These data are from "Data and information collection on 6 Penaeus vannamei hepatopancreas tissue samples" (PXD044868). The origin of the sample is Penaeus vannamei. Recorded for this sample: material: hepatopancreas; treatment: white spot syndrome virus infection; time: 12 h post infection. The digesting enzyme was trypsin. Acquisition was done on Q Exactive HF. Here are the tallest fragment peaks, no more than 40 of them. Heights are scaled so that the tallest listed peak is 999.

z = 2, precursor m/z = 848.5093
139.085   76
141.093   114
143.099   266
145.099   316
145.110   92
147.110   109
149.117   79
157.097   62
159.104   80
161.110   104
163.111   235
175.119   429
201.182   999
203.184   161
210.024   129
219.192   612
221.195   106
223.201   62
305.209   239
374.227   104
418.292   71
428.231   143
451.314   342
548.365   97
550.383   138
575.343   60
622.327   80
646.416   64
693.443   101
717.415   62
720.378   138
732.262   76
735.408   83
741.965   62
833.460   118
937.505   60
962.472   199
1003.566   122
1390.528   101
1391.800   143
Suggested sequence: VNK[iTRAQ8plex]LEDLEK[iTRAQ8plex]
Probability correct: 80%
Lower-ranked matches: another sequence or form [20%]
Precursor neutral mass: 1695.004 Da
Annotated peaks: 305.209 [cleaved tag]; 451.314 [y1]; 646.416 [b3]; 693.443 [y3]; 937.505 [y5]; 1003.566 [b6]